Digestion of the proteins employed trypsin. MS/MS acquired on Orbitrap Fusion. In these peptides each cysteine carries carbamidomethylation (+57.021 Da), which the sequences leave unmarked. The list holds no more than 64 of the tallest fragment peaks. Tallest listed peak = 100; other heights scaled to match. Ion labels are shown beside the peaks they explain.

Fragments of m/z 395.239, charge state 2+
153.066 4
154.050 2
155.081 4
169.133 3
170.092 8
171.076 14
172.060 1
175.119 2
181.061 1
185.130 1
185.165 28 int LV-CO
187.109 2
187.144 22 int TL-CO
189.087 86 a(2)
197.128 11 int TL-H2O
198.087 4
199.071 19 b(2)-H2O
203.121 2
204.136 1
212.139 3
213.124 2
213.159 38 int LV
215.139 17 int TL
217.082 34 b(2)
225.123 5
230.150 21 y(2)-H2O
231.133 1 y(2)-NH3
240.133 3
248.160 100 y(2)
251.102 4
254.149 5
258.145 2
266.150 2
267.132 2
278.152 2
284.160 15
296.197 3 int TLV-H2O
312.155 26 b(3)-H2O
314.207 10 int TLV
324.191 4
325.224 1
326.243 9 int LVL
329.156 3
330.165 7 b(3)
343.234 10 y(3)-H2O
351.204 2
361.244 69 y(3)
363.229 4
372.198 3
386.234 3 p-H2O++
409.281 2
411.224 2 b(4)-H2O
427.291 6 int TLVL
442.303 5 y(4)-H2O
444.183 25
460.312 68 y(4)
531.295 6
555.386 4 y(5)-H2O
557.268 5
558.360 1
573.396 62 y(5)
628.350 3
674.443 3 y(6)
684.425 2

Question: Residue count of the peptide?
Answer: It contains 7 residues.

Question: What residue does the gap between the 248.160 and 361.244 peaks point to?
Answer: The peaks are 113.084 apart, matching leucine or isoleucine (L/I) with residue mass 113.084.

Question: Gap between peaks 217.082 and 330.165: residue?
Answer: Measured gap 113.083 versus residue mass 113.084: a match to leucine or isoleucine (L/I).

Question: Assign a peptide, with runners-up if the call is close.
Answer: DTLVLTK, firm, 99%

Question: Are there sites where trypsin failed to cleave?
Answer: Missed sites: 0.

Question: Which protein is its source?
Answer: Large ribosomal subunit protein uL4 (rplD, Q5LLU7, Ruegeria pomeroyi), residues 188 to 194.